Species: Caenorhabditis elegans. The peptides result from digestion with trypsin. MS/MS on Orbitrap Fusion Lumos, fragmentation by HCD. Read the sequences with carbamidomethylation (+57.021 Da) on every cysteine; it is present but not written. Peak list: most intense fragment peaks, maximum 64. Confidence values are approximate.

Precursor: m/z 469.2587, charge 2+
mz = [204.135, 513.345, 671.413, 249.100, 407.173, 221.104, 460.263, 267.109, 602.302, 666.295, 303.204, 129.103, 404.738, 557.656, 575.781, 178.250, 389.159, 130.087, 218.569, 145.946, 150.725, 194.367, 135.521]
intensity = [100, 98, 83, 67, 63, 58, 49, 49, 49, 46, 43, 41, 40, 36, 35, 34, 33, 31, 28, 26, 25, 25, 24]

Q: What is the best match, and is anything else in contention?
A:
- EHSAPLVGK	0.99

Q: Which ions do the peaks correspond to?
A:
ion	m/z
y2	204.135
y5	513.345
y7	671.413
b2-H2O	249.100
b4-H2O	407.173
b2	267.109
y3	303.204
y1-H2O	129.103
y8++	404.738
y1-NH3	130.087